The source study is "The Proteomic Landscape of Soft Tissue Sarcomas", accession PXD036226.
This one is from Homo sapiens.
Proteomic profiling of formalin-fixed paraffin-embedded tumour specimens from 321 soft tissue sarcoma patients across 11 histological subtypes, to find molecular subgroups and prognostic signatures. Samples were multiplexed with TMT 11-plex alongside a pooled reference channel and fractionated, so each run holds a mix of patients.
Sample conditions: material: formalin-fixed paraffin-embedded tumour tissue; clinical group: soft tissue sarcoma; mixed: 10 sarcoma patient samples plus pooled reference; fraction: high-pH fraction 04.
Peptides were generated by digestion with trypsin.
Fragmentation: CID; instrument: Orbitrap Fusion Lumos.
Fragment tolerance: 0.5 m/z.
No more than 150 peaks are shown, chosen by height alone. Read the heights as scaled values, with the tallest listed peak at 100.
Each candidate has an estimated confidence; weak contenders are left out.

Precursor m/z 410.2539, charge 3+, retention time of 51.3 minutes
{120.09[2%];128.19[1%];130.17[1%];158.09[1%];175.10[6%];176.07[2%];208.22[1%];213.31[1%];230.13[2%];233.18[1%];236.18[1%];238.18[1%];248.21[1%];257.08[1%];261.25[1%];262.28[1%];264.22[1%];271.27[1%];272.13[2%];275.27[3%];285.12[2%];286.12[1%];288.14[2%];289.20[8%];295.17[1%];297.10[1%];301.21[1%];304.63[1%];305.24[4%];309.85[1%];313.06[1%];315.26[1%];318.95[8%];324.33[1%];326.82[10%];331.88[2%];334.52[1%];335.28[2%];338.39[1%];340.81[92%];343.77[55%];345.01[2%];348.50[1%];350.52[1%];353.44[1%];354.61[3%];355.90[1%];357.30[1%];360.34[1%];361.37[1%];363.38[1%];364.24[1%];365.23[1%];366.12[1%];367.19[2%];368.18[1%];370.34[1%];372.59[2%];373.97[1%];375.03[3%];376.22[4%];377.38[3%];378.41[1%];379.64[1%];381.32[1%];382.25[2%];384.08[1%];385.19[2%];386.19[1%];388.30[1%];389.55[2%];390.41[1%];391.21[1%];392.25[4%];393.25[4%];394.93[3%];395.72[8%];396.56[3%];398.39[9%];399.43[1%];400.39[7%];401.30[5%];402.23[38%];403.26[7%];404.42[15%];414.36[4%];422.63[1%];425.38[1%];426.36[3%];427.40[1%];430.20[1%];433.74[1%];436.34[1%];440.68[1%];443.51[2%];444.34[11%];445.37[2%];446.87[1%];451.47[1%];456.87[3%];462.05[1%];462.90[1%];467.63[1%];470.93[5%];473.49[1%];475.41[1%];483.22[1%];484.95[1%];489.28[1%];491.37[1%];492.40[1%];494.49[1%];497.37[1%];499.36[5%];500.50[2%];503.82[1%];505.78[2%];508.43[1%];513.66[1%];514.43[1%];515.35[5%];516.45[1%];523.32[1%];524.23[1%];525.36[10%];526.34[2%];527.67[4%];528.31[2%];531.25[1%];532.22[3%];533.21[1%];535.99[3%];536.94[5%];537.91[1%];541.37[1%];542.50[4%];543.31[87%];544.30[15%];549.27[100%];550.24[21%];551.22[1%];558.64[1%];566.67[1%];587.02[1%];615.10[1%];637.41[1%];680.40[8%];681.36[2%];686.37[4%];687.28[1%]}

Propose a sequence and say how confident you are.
{"[TMT6plex]-ITVHFINR": "99%"}

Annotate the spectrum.
y1 (175.10), y2 (289.20), y3 (402.23), y4 (549.27), y4^2 (275.27), y5 (686.37), y5^2 (343.77), y6^2 (393.25), b2 (444.34), b3 (543.31), b4 (680.40), b4^2 (340.81), b5^2 (414.36), b6^2 (470.93), b3-H2O (525.36), a3 (515.35), precursor-H2O^3 (404.42), y3 13C (403.26), b2 13C (445.37), b3-H2O 13C (526.34), b3 13C (544.30), y4 13C (550.24), b4 13C (681.36), y5 13C (687.28)

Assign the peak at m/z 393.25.
Peak at m/z 393.25, assigned y6^2: the last 6 residues (VHFINR), charge 2+.

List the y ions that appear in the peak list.
y1, y2, y3, y4, y5 and y6.

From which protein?
Adrenodoxin, mitochondrial (FDX1, P10109), residues 67 to 74.

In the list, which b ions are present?
b2, b3, b4, b5 and b6.